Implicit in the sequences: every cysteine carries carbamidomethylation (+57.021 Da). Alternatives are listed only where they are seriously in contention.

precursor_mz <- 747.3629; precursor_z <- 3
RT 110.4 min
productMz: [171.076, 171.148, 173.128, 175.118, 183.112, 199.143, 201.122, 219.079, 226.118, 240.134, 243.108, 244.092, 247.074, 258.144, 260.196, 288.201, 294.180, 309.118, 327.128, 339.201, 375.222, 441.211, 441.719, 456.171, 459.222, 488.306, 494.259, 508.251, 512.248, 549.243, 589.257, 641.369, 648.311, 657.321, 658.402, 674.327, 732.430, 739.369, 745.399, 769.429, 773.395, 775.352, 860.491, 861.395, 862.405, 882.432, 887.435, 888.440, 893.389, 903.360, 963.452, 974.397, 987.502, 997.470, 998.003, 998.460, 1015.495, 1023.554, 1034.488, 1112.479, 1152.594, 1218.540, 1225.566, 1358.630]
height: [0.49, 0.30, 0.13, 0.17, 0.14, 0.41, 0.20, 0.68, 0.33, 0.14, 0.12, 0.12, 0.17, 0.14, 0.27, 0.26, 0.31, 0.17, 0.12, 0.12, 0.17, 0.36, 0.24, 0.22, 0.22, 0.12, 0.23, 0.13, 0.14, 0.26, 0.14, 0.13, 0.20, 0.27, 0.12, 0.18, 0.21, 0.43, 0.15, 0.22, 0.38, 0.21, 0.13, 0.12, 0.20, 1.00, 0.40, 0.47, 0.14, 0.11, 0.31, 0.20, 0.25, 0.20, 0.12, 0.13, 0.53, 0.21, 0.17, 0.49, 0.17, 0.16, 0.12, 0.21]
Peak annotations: int(SL-CO) = 173.128, int(SL-H2O) = 183.112, int(SL) = 201.122, a2 = 219.079, int(PQ) = 226.118, int(NQ) = 243.108, b2 = 247.074, y2 = 294.180, y7²⁺ = 441.719, int(DDPQ) = 456.171, y4 = 494.259, b9²⁺ = 508.251, int(PQYAE) = 589.257, y5 = 657.321, b6 = 674.327, a7 = 745.399, b7 = 773.395, y13-NH3²⁺ = 775.352, y7 = 882.432, b8 = 887.435, y15-H2O²⁺ = 888.440, a9 = 987.502, b9-NH3 = 998.460, b9 = 1015.495, y9 = 1112.479, y10 = 1225.566, b12 = 1358.630
Potential peptides:
1. DMSLRAVNQLDDPQYAEFK (confidence 99%)
Elemental formula: C97H150N26O33S
Theoretical neutral mass: 2239.0579 Da
Intensity explained: 51%
Backbone bonds with an ion: 10 of 18
Residues whose order the peaks leave open: D1-M2, S3-A6, P13-Q14, A16-E17, F18-K19

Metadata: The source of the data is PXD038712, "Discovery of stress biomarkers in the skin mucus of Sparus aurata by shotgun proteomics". Sample from Sparus aurata. Sample details: material: skin mucus; treatment: hypoxia. The enzyme used for digestion was trypsin. MS instrument: Q Exactive.